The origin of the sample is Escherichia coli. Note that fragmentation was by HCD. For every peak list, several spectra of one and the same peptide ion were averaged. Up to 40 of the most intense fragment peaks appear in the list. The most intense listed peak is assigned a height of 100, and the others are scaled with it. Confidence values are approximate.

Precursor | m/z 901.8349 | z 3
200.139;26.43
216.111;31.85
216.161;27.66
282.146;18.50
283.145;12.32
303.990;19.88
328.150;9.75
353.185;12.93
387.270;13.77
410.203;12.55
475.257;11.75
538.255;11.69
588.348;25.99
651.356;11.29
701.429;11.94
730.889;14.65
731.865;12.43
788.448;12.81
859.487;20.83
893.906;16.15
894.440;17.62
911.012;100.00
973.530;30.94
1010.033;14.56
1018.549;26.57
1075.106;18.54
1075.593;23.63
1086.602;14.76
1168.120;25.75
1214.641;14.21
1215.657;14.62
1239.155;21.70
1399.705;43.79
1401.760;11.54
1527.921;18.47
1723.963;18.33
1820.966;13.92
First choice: QVAAGQLGGTPPVKGQQLNASIIAQTR (90%)
Formula: C116H199N37O37 | Theoretical neutral mass: 2702.4828 Da | Intensity explained: 67% | Source protein: Multidrug efflux pump subunit AcrB (acrB, P31224) | Organism: Escherichia coli
Explained peaks: a2 = 200.139, b3-NH3 = 282.146, b4-NH3 = 353.185, b5-NH3 = 410.203, y4 = 475.257, b6-NH3 = 538.255, y5 = 588.348, b7-NH3 = 651.356, y6 = 701.429, y7 = 788.448, y8 = 859.487, y17++ = 911.012, y9 = 973.530, y20-NH3++ = 1010.033, y20++ = 1018.549, y21++ = 1075.106, y21++ 13C = 1075.593, y10 = 1086.602, y11 = 1214.641, y11 13C = 1215.657, y13 = 1399.705, y16 = 1723.963, y17 = 1820.966